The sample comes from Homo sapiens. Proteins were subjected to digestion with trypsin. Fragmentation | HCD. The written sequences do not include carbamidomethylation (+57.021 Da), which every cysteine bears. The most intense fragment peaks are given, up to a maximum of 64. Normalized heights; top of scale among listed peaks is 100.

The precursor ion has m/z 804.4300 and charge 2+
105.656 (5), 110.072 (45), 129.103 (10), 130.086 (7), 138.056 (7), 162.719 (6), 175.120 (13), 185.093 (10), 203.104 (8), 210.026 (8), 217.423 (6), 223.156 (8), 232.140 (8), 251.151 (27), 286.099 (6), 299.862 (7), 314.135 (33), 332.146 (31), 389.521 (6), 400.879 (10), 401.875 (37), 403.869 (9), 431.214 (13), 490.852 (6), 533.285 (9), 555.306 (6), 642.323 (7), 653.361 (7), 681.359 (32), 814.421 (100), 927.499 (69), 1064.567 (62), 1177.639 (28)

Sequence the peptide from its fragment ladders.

Precursor m/z = 804.4300, charge = 2+, neutral mass = 1606.845 Da.

Reading from the C-terminal end, the y series starts at water plus a proton (19.018):
y1 175.120: +156.102 = R
y2 232.140: +57.020 = G
y ion 555.306: +323.166 = a gap, not read here
y ion 642.323: +87.017 = S
y ion 814.421: +172.098 = maybe A + T; order not shown
y ion 927.499: +113.078 = L/I
y ion 1064.567: +137.068 = H
y ion 1177.639: +113.072 = L/I
Step from the last y ion to MH+: 430.21 = a gap, not read here

With a proton (1.007) as the starting point, the b ladder from the N-terminus reads:
b2 203.104: +202.097 = maybe A + M, or T + T; order not shown
b3 332.146: +129.042 = E
b4 431.214: +99.068 = V
b6 681.359: +250.145 = maybe H + L/I; order not shown

Partial sequence: <202.097>EVLHL<172.098>S<323.166>GR. L stands for leucine or isoleucine, which have the same mass.

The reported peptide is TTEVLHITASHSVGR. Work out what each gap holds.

The gap of 202.097 is TT, calculated 202.095.
The gap of 172.098 is TA, calculated 172.085.
The gap of 323.166 is HSV, calculated 323.159.
Calculated mass 1606.843 Da; observed 1606.845 Da.

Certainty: near certain, 99%
Peaks accounted for: y8 = 814.421 | y9 = 927.499 | y10 = 1064.567 | immonium H = 110.072 | b3-H2O = 314.135 | b6 = 681.359 | b3 = 332.146 | y11 = 1177.639 | LH internal = 251.151 | y1 = 175.120 | b4 = 431.214 | b2-H2O = 185.093 | b2 = 203.104 | LH-CO internal = 223.156 | y2 = 232.140 | y6 = 642.323 | a6 = 653.361 | y5 = 555.306